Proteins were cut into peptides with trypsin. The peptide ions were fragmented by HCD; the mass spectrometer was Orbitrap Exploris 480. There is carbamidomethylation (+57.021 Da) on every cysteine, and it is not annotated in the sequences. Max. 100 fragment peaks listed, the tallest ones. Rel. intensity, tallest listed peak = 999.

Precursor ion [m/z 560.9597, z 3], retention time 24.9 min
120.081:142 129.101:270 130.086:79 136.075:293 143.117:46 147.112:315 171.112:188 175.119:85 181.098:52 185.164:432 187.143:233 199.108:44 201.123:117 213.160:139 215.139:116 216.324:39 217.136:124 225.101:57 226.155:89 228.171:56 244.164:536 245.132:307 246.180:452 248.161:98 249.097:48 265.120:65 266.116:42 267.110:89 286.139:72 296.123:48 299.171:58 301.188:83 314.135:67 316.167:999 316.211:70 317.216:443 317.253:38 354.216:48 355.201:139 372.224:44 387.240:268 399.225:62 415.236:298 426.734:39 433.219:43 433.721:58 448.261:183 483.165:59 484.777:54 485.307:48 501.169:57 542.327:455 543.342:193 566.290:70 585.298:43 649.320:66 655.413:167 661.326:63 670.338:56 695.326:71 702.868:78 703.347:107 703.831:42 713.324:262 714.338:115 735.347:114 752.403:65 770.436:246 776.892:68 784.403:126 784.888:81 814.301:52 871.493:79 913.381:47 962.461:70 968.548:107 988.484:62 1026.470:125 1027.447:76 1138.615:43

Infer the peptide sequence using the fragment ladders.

Precursor m/z 560.9597 at 3+ works out to 1679.857 Da neutral mass.

From the C-terminus, the y series, with water plus one proton (19.018) as its origin:
y1 147.112: +128.094 = K
y2 244.164: +97.052 = P
y3 372.224: +128.060 = Q
y4 485.307: +113.083 = L/I
y5 542.327: +57.020 = G
y6 655.413: +113.086 = L/I
y7 770.436: +115.023 = D
y8 871.493: +101.057 = T
y9 968.548: +97.055 = P
From the last y ion up to MH+: 712.32 = residues not identified by this step

The b series goes from the N-terminus, and its starting value is a proton (1.007):
b2 213.160: +212.153 = a gap (could be L/I + V, in either order)
b ion 566.290: +353.130 = residues not identified by this step
b ion 713.324: +147.034 = M(+15.99)
b ion 1026.470: +313.146 = residues not identified by this step

From these steps alone: [gap 212.153][gap 353.130]M(ox)PTDLGLQPK. I and L are not distinguished.

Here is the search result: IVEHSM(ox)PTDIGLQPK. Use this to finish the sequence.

212.153 Da is IV, whose residues add up to 212.152.
353.130 Da is EHS, whose residues add up to 353.134.
The peptide's calculated mass is 1679.855 Da.

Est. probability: 99%
Annotated peaks:
147.11,y1
244.16,y2
372.22,y3
485.31,y4
542.33,y5
655.41,y6
770.44,y7
871.49,y8
968.55,y9
484.78,y9++
670.34,y12++
784.40,y14++
213.16,b2
566.29,b5
713.32,b6
1026.47,b9
129.10,y1-H2O
130.09,y1-NH3
226.16,y2-H2O
354.22,y3-H2O
355.20,y3-NH3
1138.62,y11-CH4SO
661.33,y12-H2O++
695.33,b6-H2O
962.46,b9-CH4SO
185.16,a2
286.14,int DIG
296.12,int PTD-H2O
299.17,int GLQ
314.14,int PTD
399.23,int DIGL